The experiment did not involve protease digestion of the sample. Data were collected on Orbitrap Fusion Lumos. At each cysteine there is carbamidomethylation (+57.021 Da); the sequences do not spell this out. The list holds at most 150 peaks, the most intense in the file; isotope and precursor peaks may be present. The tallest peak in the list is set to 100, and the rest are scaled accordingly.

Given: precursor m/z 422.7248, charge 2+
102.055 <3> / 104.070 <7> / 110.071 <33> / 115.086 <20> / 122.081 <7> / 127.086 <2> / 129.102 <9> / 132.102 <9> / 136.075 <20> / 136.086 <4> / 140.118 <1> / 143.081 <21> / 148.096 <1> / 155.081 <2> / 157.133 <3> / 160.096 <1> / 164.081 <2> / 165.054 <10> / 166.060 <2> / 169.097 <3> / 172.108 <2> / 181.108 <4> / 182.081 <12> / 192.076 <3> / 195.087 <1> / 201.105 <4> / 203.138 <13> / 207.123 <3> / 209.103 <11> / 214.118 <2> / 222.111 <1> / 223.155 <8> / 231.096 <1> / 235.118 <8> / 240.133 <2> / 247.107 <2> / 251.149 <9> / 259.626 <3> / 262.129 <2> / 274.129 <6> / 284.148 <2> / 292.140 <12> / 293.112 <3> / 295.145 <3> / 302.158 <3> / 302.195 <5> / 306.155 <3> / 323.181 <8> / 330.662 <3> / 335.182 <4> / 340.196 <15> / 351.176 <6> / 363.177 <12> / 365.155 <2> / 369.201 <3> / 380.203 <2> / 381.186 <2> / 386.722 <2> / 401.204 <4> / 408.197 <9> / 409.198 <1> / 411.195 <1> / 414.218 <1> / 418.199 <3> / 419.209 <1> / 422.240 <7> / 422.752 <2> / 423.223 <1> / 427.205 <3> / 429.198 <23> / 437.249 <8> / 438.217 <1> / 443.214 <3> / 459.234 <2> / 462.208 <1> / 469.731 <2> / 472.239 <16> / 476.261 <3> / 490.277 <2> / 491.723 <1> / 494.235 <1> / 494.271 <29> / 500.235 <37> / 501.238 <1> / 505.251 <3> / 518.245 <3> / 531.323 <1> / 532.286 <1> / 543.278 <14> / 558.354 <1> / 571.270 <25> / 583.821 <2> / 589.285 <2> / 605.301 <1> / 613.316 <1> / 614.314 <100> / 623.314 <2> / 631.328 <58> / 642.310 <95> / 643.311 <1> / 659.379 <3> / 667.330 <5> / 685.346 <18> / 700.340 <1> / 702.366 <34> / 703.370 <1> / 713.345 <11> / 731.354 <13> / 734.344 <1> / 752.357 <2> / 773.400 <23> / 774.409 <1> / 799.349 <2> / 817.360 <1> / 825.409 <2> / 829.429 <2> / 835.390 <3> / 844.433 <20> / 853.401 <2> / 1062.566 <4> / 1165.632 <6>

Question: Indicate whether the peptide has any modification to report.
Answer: No, nothing to report.

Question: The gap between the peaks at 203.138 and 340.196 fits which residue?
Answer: Difference 137.058, in line with histidine (H) (residue mass 137.059).

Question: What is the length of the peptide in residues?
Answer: 9 residues in total.

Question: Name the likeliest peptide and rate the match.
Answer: AAAHGPHAL 0.99

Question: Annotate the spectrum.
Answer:
y1 132.102
y2 203.138
y3 340.196
y4 437.249
y5 494.271
y6 631.328
y7 702.366
y8 773.400
b2 143.081
b3 214.118
b4 351.176
b5 408.197
b6 505.251
b7 642.310
b8 713.345
a2 115.086
a4 323.181
a5 380.203
a7 614.314
a8 685.346
internal GP-CO 127.086
internal GP 155.081
internal AH-CO 181.108
internal HG 195.087
internal PH-CO 207.123
internal AH 209.103
internal PH 235.118
internal HGP 292.140
internal PHA 306.155
internal AHGP 363.177
internal HGPH 429.198
imm H 110.071
b5+i 409.198
b7+i 643.311
y7+i 703.370
y8+i 774.409